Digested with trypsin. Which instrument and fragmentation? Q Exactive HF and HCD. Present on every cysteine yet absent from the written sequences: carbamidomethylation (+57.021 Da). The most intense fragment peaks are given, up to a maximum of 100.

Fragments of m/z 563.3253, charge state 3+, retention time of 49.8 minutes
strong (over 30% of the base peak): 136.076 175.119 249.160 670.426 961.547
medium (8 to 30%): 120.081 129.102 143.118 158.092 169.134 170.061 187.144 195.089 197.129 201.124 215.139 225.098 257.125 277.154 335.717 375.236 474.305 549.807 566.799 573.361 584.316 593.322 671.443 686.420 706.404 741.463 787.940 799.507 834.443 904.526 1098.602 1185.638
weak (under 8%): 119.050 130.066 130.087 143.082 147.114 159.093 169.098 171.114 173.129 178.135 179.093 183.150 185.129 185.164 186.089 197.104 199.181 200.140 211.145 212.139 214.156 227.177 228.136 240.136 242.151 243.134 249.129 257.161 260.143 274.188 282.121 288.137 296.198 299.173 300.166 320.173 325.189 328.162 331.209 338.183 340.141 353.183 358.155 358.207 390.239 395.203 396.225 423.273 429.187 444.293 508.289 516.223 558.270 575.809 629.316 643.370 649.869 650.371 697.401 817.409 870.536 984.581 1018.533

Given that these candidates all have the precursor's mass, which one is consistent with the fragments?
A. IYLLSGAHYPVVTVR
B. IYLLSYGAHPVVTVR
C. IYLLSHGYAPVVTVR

Answer: C

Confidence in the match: high
Identified fragments:
* 136.08 = immonium Y
* 249.16 = a2
* 961.55 = y9
* 670.43 = y6
* 175.12 = y1
* 277.15 = b2
* 474.31 = y4
* 549.81 = y10^2
* 741.46 = y7
* 904.53 = y8
* 169.13 = internal-PV-CO
* 225.10 = internal-SH
* 197.13 = internal-PV
* 375.24 = y3
* 1185.64 = y11
* 1098.60 = y10
* 195.09 = internal-HG
* 201.12 = internal-LS
* 158.09 = y1-NH3
* 593.32 = y11^2
* 787.94 = y14^2
* 706.40 = y13^2
* 335.72 = y6^2
* 584.32 = y11-H2O^2
* 197.10 = internal-SH-CO
* 697.40 = y13-H2O^2
* 173.13 = internal-LS-CO
* 199.18 = internal-LL-CO
* 1018.53 = b9
* 282.12 = internal-SHG
* 390.24 = b3
* 257.16 = y2-NH3
* 296.20 = internal-PVV
* 429.19 = internal-HGYA
* 650.37 = y12^2 isotope
* 169.10 = internal-AP
* 274.19 = y2
* 227.18 = internal-LL
* 395.20 = internal-LSHG
* 649.87 = y12^2
* 320.17 = internal-LSH-H2O
* 358.21 = y3-NH3
* 338.18 = internal-LSH
Looks chimeric with: AANALLELGVR (2+), giving b2 143.08, b3 257.13, b4 328.16, y3 331.21, y4 444.29, y6 686.42, y7 799.51, y8 870.54, y9 984.58